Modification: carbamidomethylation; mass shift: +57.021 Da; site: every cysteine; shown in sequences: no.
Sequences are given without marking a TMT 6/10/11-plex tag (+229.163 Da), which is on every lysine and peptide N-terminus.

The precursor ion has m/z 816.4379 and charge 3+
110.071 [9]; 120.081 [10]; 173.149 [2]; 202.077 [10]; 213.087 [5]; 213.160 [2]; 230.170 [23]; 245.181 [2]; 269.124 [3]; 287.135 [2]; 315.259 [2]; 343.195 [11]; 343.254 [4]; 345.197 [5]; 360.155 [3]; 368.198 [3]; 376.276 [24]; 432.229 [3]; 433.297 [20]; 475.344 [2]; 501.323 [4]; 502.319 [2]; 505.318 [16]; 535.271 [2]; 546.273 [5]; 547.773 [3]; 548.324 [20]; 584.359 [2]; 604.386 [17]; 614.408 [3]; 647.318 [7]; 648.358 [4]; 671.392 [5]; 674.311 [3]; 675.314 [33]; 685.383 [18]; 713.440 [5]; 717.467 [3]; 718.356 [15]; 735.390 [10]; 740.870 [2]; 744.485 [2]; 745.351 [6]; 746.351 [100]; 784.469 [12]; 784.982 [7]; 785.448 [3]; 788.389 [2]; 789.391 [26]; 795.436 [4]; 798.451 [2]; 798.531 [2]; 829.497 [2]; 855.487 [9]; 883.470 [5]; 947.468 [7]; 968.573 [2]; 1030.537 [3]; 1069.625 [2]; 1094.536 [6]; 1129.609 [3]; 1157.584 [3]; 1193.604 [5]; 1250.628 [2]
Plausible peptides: {"ASM[Oxidation]ISPDFVGQTIAVHN[Deamidated]GK": "99%"}
PTMs: oxidation on M3 and deamidation on N17 | Error: -0.5 ppm | Matched intensity: 39% | Bond coverage: 15 of 18 | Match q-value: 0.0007 | Protein: Small ribosomal subunit protein uS19 (rpsS, A0A0N0IVC5) | Observed mass: 2446.292 Da
Annotation:
  110.071 imm H
  120.081 imm F
  230.170 whole tag
  269.124 internal-GQT-H2O
  287.135 internal-GQT
  343.195 y4²⁺
  360.155 internal-PDF
  376.276 y1
  433.297 y2
  535.271 b3
  548.324 y3
  584.359 b4-CH4SO
  648.358 b4
  671.392 b5-CH4SO
  685.383 y4
  735.390 b5
  855.487 y6
  883.470 b7-CH4SO
  947.468 b7
  968.573 y7
  1030.537 y17²⁺
  1069.625 y8
  1094.536 b8
  1129.609 b9-CH4SO
  1193.604 b9
  1250.628 b10

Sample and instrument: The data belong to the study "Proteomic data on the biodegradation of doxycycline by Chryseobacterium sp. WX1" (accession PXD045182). Organism: Chryseobacterium sp. P567. Conditions of this sample: strain: WX1; material: cells; time: 24 h; medium: doxycycline degradation medium. The protein sample was treated with trypsin for digestion. Acquired on Orbitrap Exploris 480 with HCD.